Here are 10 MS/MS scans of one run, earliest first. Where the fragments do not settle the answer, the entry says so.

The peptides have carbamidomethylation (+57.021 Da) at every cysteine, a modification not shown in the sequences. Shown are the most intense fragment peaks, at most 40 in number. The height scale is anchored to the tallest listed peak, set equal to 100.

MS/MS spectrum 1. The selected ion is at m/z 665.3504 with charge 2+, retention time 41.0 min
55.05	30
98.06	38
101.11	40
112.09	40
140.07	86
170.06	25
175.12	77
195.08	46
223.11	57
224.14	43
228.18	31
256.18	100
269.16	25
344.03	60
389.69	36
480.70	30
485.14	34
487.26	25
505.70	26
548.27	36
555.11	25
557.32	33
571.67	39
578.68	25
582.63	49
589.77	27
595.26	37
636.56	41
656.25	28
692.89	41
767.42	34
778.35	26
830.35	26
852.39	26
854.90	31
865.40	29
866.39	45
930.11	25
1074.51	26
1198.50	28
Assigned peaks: y1+ = 175.12, y9+ = 1074.51, b2+ = 256.18, b6+ = 767.42, a2+ = 228.18, imm(R-NH3) = 112.09
Rank 1: RVPWVETSAER [90%]
Molecular formula: C58H92N18O18 | Backbone bonds with an ion: 3 of 10 | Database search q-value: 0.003 | Observed mass: 1328.686 Da

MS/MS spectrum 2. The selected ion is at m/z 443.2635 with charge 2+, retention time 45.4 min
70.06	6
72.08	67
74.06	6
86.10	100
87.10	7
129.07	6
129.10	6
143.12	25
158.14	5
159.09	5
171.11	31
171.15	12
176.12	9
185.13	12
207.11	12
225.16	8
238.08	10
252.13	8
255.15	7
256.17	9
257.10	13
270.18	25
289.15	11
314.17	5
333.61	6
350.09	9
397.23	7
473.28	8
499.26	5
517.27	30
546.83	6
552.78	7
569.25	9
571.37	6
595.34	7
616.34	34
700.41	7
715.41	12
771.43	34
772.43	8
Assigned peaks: y4+ = 517.27, y5+ = 616.34, y6+ = 715.41, b2+ = 171.11, b3+ = 270.18, y4-H2O+ = 499.26, a2+ = 143.12, imm(V) = 72.08, imm(L/I) = 86.10, imm(L/I) 13C = 87.10
Rank 1: GLVVLDNR [85%]
Molecular formula: C38H68N12O12 | Backbone bonds with an ion: 3 of 7 | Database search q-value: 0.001 | Taxon: Haloferax mediterranei | Observed mass: 884.512 Da

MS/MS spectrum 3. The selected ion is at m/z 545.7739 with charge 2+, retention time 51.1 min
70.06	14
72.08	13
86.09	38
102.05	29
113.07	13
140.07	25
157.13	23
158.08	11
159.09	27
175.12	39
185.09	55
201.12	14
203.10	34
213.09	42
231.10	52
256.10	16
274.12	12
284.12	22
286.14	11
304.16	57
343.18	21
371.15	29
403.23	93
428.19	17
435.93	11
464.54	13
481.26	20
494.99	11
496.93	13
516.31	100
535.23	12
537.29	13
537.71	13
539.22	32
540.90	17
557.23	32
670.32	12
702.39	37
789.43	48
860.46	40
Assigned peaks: y1+ = 175.12, y2+ = 304.16, y3+ = 403.23, y4+ = 516.31, y5+ = 702.39, y6+ = 789.43, y7+ = 860.46, y8++ = 481.26, b2+ = 231.10, y5-NH3++ = 343.18, b2-H2O+ = 213.09, b4-H2O+ = 371.15, b5-H2O+ = 557.23, b6-H2O+ = 670.32, a1+ = 102.05, a2+ = 203.10, int(SW) = 274.12, imm(V) = 72.08, imm(L/I) = 86.09, imm(W) = 159.09
Rank 1: ETASWLVER [90%]
Molecular formula: C48H75N13O16 | Backbone bonds with an ion: 8 of 8 | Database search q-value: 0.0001 | Taxon: Haloferax mediterranei | Observed mass: 1089.533 Da

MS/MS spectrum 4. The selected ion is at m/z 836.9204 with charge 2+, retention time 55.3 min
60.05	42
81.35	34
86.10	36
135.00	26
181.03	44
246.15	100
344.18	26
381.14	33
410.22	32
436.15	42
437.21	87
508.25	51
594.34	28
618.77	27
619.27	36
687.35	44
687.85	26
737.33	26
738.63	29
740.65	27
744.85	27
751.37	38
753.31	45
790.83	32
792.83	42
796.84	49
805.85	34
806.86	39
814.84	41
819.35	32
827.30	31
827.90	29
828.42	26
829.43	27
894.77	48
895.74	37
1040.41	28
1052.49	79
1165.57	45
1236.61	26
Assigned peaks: y2+ = 246.15, y9+ = 1052.49, y10+ = 1165.57, y11+ = 1236.61, y12++ = 687.35, y13++ = 744.85, b4+ = 437.21, b5+ = 508.25, precursor-H2O++ = 827.90, imm(L/I) = 86.10
Rank 1: AIDHALNLAETYDAR [90%]
Molecular formula: C72H113N21O25 | Backbone bonds with an ion: 6 of 14 | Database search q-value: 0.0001 | Taxon: Haloferax mediterranei | Observed mass: 1671.826 Da

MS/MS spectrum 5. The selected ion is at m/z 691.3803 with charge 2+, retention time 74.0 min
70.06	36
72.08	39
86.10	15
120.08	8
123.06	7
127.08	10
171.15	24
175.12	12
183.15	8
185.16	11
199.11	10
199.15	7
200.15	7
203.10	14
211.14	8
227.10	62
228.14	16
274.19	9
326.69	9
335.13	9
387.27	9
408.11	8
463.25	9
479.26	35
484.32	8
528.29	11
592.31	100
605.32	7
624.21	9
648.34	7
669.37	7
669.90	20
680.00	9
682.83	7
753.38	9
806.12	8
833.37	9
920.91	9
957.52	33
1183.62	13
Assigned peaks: y1+ = 175.12, y2+ = 274.19, y3+ = 387.27, y8+ = 957.52, y8++ = 479.26, y10+ = 1183.62, y10++ = 592.31, b2+ = 199.15, a2+ = 171.15, int(PE) = 227.10, int(IN) = 228.14, imm(P) = 70.06, imm(V) = 72.08, imm(L/I) = 86.10
Rank 1: VVPEPINMDLVR [90%]
Molecular formula: C61H104N16O18S | Backbone bonds with an ion: 5 of 11 | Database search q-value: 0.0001 | Taxon: Haloferax mediterranei | Observed mass: 1380.746 Da

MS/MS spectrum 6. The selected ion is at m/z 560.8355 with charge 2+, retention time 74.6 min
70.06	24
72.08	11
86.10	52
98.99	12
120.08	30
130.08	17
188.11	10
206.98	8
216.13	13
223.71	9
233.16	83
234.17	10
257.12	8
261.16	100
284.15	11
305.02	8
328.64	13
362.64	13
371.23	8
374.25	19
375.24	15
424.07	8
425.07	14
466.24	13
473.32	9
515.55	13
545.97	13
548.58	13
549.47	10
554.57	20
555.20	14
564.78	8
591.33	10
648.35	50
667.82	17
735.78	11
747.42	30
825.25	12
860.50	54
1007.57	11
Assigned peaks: y5+ = 591.33, y6+ = 648.35, y7+ = 747.42, y8+ = 860.50, y9+ = 1007.57, b2+ = 261.16, b3+ = 374.25, b4+ = 473.32, y1-NH3+ = 130.08, a2+ = 233.16, int(LVGT) = 371.23, imm(V) = 72.08, imm(L/I) = 86.10, imm(F) = 120.08
Rank 1: IFLVGTLTEK [99%]
Molecular formula: C53H89N11O15 | Backbone bonds with an ion: 5 of 9 | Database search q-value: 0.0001 | Taxon: Haloferax mediterranei | Observed mass: 1119.656 Da

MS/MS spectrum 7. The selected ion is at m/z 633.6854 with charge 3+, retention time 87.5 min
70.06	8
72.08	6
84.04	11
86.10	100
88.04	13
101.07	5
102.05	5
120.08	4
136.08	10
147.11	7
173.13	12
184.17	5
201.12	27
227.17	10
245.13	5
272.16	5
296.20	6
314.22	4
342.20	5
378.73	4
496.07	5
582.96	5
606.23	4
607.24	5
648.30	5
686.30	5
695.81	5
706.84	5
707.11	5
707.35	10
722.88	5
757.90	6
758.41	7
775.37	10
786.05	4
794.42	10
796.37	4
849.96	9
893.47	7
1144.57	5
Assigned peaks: y1+ = 147.11, y7+ = 775.37, y11+ = 1144.57, y15++ = 757.90, y17++ = 849.96, y18++ = 893.47, b2+ = 201.12, b3-H2O+ = 296.20, a2+ = 173.13, int(SIA) = 272.16, imm(V) = 72.08, imm(L/I) = 86.10, imm(Q) = 101.07, imm(E) = 102.05, imm(Y) = 136.08, y15++ 13C = 758.41
Rank 1: ISIAALSVGLAQGAYEHAK [90%]
Molecular formula: C85H139N23O26 | Backbone bonds with an ion: 6 of 18 | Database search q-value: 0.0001 | Taxon: Haloferax mediterranei | Observed mass: 1898.034 Da

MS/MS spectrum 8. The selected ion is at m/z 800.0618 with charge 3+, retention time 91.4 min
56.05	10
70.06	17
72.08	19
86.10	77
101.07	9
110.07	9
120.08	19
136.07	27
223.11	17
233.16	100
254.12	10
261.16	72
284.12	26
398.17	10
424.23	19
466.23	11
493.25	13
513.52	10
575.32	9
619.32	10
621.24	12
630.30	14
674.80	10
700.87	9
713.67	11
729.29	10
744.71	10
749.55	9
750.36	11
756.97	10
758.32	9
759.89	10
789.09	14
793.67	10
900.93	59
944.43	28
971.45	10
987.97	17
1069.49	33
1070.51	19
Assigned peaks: y16++ = 900.93, y17++ = 944.43, y18++ = 987.97, y19++ = 1069.49, b2+ = 261.16, b3+ = 424.23, b4-H2O+ = 493.25, a2+ = 233.16, int(PAD) = 284.12, int(FYS) = 398.17, imm(P) = 70.06, imm(L/I) = 86.10, imm(H) = 110.07, imm(F) = 120.08, imm(Y) = 136.07
Rank 1: LFYSSPADPIDSELSTLYHDK [60%]
Observed mass: 2397.164 Da

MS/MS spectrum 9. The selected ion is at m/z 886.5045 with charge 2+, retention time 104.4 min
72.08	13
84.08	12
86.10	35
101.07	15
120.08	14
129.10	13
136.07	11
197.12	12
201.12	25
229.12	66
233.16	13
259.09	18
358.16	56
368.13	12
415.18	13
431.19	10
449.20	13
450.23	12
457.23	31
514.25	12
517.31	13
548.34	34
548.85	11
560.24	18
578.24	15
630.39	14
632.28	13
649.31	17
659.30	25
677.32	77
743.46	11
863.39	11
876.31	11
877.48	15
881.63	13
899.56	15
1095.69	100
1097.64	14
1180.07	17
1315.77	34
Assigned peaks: y5+ = 517.31, y6+ = 630.39, y7+ = 743.46, y9+ = 899.56, y11+ = 1095.69, y11++ = 548.34, y13+ = 1315.77, b2+ = 229.12, b3+ = 358.16, b4+ = 457.23, b5+ = 514.25, b6+ = 677.32, b6-H2O+ = 659.30, a2+ = 201.12, a6+ = 649.31, precursor-H2O++ = 877.48, int(EE) = 259.09, int(EEVG) = 415.18, int(EVGY) = 449.20, imm(V) = 72.08, imm(L/I) = 86.10, imm(Y) = 136.07
Rank 1: VEEVGYPVGVLLLATGR [99%]
Molecular formula: C81H134N20O24 | Backbone bonds with an ion: 9 of 16 | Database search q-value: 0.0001 | Taxon: Haloferax mediterranei | Observed mass: 1770.994 Da

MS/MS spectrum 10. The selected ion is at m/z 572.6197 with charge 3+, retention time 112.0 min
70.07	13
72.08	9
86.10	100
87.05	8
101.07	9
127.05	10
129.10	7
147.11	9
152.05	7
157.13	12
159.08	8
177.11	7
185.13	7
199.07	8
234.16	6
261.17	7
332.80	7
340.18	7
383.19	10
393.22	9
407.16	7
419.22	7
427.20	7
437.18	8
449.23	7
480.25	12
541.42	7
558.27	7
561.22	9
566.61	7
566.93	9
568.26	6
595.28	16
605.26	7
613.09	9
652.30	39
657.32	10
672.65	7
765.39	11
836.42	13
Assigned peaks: y3+ = 393.22, y4+ = 480.25, y5+ = 595.28, y6+ = 652.30, y7+ = 765.39, y7++ = 383.19, y8+ = 836.42, precursor-H2O+++ = 566.61, precursor-NH3+++ = 566.93, int(LA-CO) = 157.13, int(LA) = 185.13, int(GDSF) = 407.16, imm(L/I) = 86.10, imm(N) = 87.05
Rank 1: GDGYNFLLALGDSFAR [90%]
Molecular formula: C78H114N20O24 | Backbone bonds with an ion: 6 of 15 | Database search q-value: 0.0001 | Taxon: Haloferax mediterranei | Observed mass: 1714.837 Da

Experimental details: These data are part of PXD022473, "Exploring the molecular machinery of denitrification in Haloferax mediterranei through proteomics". Material from Haloferax mediterranei ATCC 33500 was analysed. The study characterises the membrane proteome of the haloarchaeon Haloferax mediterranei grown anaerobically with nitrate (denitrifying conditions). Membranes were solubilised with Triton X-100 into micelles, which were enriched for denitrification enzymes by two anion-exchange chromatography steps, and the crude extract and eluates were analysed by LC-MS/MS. The sample: strain: R-4 (ATCC 33500); material: membrane fraction (detergent micelles); genotype: wild type; treatment: anaerobic with 50 mM nitrate (denitrifying); time: 6 days anaerobic incubation; medium: 20% salt water with 0.5% yeast extract; extract: Triton X-100 solubilised membrane proteins; method: reversed-phase peptide LC, positive ESI QTOF, Auto MS/MS. Protease for the digest: trypsin. Fragmentation was done with CID.